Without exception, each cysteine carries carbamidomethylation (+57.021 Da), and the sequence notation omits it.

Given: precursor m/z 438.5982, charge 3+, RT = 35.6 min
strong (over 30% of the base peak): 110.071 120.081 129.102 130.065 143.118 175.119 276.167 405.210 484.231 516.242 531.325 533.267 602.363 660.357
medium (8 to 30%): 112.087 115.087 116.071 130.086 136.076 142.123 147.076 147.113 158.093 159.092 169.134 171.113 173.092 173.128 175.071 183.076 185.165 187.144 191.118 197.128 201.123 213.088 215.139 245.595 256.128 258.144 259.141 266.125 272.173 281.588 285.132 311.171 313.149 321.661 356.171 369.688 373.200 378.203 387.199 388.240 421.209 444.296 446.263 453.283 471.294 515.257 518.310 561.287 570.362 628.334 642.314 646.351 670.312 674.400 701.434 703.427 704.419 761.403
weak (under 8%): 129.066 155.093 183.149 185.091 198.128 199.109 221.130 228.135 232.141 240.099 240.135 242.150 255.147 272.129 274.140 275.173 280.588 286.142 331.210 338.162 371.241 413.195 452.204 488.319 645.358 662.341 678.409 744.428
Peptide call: KLQTVVQELQK - highly likely
Molecular formula: C58H104N16O18
Calculated monoisotopic mass: 1312.7715 Da
Error: +1.0 ppm
Intensity explained: 10%
Cleavages seen: 5 of 10
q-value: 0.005
Ion assignments:
y1+	147.113
y2+	275.173
y5+	645.358
y6+	744.428
b4+	471.294
b5+	570.362
y1-H2O+	129.102
y1-NH3+	130.086
y2-NH3+	258.144
y5-NH3+	628.334
b4-H2O+	453.283
Probably co-isolated: LTVDGLEK, charge 2, m/z 437.75; its peaks: b2+ 215.139, y4+ 446.263, y5+ 561.287, y6+ 660.357, y7+ 761.403

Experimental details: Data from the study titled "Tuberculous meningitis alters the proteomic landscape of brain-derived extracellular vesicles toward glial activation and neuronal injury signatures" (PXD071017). Taxonomy: Oryctolagus cuniculus. Sample conditions: material: brain-derived extracellular vesicles. Cleaved with trypsin. The data come from Orbitrap Exploris 240.